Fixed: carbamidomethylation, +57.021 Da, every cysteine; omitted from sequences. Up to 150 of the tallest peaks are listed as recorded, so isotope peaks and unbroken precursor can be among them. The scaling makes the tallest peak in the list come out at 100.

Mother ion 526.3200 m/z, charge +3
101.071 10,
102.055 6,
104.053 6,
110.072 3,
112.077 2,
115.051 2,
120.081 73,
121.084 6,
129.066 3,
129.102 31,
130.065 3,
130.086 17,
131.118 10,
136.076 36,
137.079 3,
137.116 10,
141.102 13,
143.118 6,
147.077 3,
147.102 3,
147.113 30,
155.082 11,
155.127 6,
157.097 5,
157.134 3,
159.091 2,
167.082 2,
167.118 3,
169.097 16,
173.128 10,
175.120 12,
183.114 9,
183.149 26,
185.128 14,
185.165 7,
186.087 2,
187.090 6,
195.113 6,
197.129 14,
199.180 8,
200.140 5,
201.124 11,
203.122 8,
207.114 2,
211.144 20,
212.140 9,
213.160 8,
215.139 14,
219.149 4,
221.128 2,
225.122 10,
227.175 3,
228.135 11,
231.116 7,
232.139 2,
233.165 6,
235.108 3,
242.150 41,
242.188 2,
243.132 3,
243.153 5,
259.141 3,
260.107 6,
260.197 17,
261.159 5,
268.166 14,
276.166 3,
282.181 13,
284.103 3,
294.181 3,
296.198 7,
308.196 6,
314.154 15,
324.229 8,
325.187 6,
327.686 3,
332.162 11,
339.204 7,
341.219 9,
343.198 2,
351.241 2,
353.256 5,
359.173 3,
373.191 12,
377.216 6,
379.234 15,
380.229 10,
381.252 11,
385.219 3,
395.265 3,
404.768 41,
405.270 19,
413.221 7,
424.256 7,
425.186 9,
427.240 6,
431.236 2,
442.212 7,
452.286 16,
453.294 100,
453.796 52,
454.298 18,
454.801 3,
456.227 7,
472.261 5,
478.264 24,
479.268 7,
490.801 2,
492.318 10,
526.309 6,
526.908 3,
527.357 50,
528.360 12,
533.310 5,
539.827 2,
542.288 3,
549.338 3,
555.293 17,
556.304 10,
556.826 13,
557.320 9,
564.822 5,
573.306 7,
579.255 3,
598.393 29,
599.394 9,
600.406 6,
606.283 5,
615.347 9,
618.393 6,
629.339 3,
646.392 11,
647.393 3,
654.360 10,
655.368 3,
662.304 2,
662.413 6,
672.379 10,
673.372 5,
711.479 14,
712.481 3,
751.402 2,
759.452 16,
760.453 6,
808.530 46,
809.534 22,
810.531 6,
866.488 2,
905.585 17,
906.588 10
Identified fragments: 147.113 is y1, 260.197 is y2, 598.393 is y6, 711.479 is y7, 808.530 is y8, 404.768 is y8++, 905.585 is y9, 453.294 is y9++, 242.150 is b2, 373.191 is b3, 472.261 is b4, 573.306 is b5, 672.379 is b6, 866.488 is b8, 129.102 is y1-H2O, 130.086 is y1-NH3, 242.188 is y2-H2O, 225.122 is b2-NH3, 555.293 is b5-H2O, 654.360 is b6-H2O, 268.166 is int(PGI), 282.181 is int(PIA), 294.181 is int(VPP), 308.196 is int(PPI), 314.154 is int(MVT-H2O), 332.162 is int(MVT), 339.204 is int(IAPG), 359.173 is int(QMV), 379.234 is int(PPIA), 381.252 is int(PGIL), 533.310 is int(PPIAPG), 549.338 is int(PIAPGI), 101.071 is imm. Q, 104.053 is imm. M, 243.153 is b2 isotope, 405.270 is y8++ isotope, 453.796 is y9++ isotope, 454.298 is y9++ 2nd isotope, 454.801 is y9++ 3rd isotope, 599.394 is y6 isotope, 655.368 is b6-H2O isotope, 712.481 is y7 isotope, 809.534 is y8 isotope, 810.531 is y8 2nd isotope, 906.588 is y9 isotope
Possible peptides: {"LQMVTVPPIAPGILK": 0.99}
Molecular formula: C74H129N17O18S; Calculated monoisotopic mass: 1575.9422 Da; Precursor mass error: -2.6 ppm; Explained intensity: 46%; Source protein: Protein DOP1B (DOP1B, Q9Y3R5); Location: 850-864; Taxon: Homo sapiens; Observed mass: 1575.938 Da; Residues the ladder does not order: L1-Q2, A10-I13

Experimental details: The sample is from Homo sapiens. Experimental condition: material: prostate tissue, formalin-fixed paraffin-embedded; method: Super-SILAC spike-in standard, SAX fractionation, Q Exactive; extract: whole cell protein extract, FASP digest. Proteins were subjected to digestion with trypsin. Fragmentation technique: HCD.